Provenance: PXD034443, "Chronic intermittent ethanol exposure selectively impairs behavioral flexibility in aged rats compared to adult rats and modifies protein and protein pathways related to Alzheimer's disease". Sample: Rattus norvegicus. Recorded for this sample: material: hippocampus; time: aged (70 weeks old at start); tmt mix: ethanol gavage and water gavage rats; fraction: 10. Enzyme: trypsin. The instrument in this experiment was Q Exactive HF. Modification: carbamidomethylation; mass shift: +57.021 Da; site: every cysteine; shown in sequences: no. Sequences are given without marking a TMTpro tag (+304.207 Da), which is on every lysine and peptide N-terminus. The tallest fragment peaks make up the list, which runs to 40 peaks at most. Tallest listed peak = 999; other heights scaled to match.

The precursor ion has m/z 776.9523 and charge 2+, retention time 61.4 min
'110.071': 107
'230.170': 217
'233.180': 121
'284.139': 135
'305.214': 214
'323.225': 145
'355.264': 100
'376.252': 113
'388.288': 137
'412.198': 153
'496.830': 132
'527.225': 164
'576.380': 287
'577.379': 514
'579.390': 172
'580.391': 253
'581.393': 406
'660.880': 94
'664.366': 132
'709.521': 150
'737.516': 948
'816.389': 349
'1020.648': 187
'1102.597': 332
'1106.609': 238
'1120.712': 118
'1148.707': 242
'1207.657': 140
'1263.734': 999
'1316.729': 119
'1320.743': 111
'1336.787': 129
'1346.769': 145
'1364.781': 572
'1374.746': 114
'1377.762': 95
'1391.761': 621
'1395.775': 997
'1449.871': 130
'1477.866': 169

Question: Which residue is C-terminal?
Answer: G (glycine).

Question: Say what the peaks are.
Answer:
ion	m/z
b5	1263.73
b1	737.52
b6	1364.78
y7	816.39
b4	1148.71
whole tag	305.21
b3	1020.65
b7	1477.87
internal PWQD	527.23
internal PWQ	412.20
a1	709.52
b6-H2O	1346.77
a7	1449.87
a6	1336.79
a4	1120.71

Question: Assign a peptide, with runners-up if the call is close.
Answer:
#1 KPWQDTLG 99%

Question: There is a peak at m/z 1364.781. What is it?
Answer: m/z 1364.781 corresponds to b6, i.e. the first 6 residues (KPWQDT), charge 1+.